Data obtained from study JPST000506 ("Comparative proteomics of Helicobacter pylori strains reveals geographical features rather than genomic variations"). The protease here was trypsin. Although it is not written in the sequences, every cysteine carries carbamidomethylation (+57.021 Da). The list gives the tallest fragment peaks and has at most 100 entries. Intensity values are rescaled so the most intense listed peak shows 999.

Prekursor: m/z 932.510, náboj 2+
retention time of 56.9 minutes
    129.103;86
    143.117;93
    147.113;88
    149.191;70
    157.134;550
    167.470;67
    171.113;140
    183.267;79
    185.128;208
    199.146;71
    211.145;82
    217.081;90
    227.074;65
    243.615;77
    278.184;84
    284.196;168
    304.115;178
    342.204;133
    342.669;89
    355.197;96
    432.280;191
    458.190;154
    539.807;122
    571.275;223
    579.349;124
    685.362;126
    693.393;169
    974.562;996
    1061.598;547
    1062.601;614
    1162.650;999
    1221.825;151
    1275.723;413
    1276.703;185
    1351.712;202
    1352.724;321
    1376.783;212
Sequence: AISDTTLTSPLANFTALK
P(correct): 99%
Next best: none found
Modifications: none | Share of listed intensity explained: 70% | Cleavages seen: 10 of 17 | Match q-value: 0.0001
Peak identities: y1-H2O (129.103); y1 (147.113); a2 (157.134); b2 (185.128); int PL (211.145); int DT (217.081); int SDT (304.115); y4 (432.280); b6-H2O (571.275); y5 (579.349); y6 (693.393); y9 (974.562); y10 (1061.598); y10 isotope (1062.601); y11 (1162.650); y12 (1275.723); y13 (1376.783)